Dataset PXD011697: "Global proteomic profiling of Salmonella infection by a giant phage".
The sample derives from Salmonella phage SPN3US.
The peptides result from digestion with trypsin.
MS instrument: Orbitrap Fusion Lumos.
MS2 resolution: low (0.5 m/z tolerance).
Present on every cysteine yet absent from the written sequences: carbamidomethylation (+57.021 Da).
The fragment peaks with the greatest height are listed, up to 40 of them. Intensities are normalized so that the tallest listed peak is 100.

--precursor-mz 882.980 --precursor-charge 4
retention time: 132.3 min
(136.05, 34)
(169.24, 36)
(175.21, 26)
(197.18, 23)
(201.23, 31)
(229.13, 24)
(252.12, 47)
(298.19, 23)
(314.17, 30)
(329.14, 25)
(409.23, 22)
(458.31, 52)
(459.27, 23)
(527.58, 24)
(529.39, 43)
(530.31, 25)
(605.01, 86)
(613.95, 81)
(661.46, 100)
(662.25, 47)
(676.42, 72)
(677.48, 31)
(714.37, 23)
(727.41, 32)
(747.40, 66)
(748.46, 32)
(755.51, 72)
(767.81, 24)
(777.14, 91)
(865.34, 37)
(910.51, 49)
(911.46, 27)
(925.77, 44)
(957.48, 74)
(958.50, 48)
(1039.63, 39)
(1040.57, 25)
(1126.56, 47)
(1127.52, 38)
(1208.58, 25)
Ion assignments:
ion	m/z
y(14)^2	777.14
b(10)	957.48
y(6)	676.42
y(7)	747.40
y(4)	458.31
y(8)	910.51
b(10) isotope	958.50
y(10)	1126.56
y(17)^2	925.77
y(5)	529.39
y(9)	1039.63
y(10) isotope	1127.52
imm Y	136.05
y(7) isotope	748.46
y(3)^2	201.23
y(6) isotope	677.48
y(8) isotope	911.46
y(1)	175.21
y(9) isotope	1040.57
b(13)-H2O	1208.58
b(7)	714.37
Top hit: FPVSVALGADPATILGAVTPVPDTLSEYAFAGLLR, probable, 90%
Chemical formula: C164H258N38O48
Explained intensity: 54%
Bond coverage: 13 of 34
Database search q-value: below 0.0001
Residues whose order the peaks leave open: F1-L7, G8-D10, P11-V18, T19-V21, P22-L25